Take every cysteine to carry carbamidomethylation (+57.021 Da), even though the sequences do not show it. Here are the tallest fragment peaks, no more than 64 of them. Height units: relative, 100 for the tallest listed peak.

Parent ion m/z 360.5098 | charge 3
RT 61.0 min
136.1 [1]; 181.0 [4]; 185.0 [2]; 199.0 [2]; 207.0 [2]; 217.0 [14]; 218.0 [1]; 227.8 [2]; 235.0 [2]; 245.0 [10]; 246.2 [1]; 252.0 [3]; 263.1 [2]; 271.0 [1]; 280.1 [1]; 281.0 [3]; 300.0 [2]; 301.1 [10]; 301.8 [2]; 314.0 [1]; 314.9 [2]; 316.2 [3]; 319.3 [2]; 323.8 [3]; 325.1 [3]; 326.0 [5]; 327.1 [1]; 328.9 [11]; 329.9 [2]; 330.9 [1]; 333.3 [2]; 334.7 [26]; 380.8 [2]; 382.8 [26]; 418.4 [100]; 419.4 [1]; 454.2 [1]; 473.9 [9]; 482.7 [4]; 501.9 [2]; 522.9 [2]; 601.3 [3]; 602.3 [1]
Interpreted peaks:
  217.0 a(2)
  245.0 b(2)
  301.1 y(5)++
  326.0 y(3)
  382.8 y(6)++
  418.4 y(7)++
  473.9 y(8)-H2O++
  482.7 y(8)++
  601.3 y(5)
  602.3 y(5) iso1
Top hit: DEAYFKIHG - firm, 99%
Modifications: none; Molecular formula: C50H70N12O15; Precursor mass error: -0.7 ppm; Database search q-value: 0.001; Protein: Fructose-bisphosphate aldolase (fba1, P36580); Protein's organism: Schizosaccharomyces pombe; Measured neutral mass: 1078.508 Da; Specificity: one end was not made by the enzyme

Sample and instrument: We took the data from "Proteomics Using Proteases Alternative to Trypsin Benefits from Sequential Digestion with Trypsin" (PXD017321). Derived from Schizosaccharomyces pombe OY26. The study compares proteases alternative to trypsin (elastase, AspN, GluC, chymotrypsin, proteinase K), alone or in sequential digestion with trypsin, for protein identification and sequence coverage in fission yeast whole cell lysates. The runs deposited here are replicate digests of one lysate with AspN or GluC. Sample details: strain: oy26; material: whole cell lysate; extract: in-gel digest with AspN. Proteins were cut into peptides with Asp-N. Acquisition details: instrument LTQ Orbitrap Elite, fragmentation CID. Low-resolution MS/MS; allow 0.5 m/z on fragment masses.